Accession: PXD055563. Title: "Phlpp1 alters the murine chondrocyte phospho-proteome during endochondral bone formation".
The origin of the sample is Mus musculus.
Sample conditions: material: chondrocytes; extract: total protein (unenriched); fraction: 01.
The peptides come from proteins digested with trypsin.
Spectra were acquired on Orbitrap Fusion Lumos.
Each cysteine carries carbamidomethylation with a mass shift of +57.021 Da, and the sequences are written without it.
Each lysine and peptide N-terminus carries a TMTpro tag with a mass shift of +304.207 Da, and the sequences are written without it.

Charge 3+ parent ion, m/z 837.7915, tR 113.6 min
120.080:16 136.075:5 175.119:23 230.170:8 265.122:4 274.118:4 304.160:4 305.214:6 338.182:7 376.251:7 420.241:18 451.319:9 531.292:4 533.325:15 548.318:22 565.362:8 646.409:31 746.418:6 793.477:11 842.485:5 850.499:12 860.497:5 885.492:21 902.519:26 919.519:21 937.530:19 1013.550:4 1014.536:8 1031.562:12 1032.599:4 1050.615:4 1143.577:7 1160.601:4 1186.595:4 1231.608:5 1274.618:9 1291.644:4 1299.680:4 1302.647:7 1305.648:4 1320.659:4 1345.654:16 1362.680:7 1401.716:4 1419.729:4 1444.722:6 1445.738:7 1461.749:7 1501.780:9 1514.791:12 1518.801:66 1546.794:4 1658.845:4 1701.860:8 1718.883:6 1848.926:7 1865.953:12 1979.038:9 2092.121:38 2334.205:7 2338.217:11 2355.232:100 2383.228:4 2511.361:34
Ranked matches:
  DLLFGSIVAMEEPTRPIYR, 0.99
Theoretical neutral mass: 2510.3528 Da | Precursor mass error: -0.0 ppm | Share of listed intensity explained: 59% | Backbone bonds with an ion: 15 of 18 | Protein match: Chondroitin sulfate proteoglycan 4 (Cspg4, Q8VHY0) | Protein's organism: Mus musculus | Residues the ladder does not order: P13-R15, P16-I17
Assigned peaks: {"120.080": "Imm-F", "136.075": "Imm-Y", "175.119": "y1", "305.214": "cleaved tag", "338.182": "y2", "420.241": "b1", "531.292": "y4-NH3", "533.325": "b2", "548.318": "y4", "646.409": "b3", "793.477": "b4", "850.499": "b5", "885.492": "y7-NH3", "902.519": "y7", "919.519": "b6-H2O", "937.530": "b6", "1013.550": "y8-H2O", "1014.536": "y8-NH3", "1031.562": "y8", "1032.599": "b7-H2O", "1050.615": "b7", "1143.577": "y9-NH3", "1160.601": "y9", "1274.618": "y10-NH3", "1291.644": "y10", "1345.654": "y11-NH3", "1362.680": "y11", "1444.722": "y12-NH3", "1461.749": "y12", "1701.860": "y15-NH3", "1718.883": "y15", "1848.926": "y16-NH3", "1865.953": "y16", "1979.038": "y17", "2092.121": "y18", "2511.361": "precursor"}